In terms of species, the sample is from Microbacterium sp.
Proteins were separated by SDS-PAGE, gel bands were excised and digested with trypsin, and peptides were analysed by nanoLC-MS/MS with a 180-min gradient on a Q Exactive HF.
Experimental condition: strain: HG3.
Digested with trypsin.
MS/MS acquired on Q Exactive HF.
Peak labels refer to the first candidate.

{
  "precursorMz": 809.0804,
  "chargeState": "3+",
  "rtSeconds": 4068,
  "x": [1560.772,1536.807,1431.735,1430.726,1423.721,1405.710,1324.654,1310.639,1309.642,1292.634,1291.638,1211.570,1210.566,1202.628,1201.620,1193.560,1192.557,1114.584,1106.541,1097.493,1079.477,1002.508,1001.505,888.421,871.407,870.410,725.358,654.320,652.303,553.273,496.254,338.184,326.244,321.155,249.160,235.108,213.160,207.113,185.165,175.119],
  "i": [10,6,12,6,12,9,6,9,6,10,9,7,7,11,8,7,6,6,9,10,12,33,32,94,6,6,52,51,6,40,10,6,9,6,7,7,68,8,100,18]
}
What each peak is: 175.119 = y1 +R | 338.184 = y2 +Y | 496.254 = y4 +SA | 553.273 = y5 +G | 654.320 = y6 +T | 725.358 = y7 +A | 888.421 = y8 +Y | 1001.505 = y9 +I | 1114.584 = y10 +L | 321.155 = y2-NH3 | 870.410 = y8-H2O | 207.113 = internal-YA-CO | 235.108 = internal-YA | 871.407 = y8-H2O 13C | 1002.508 = y9 13C
Proposed peptide: VTLGSGTVHETQTLIYATGSAYR - 90%
Modifications: none
Monoisotopic mass: 2424.2285 Da
Matched intensity: 51%
Cleavages seen: 9 of 22
Observed mass: 2424.219 Da
Stretches of unproven order: V1-T13, S20-A21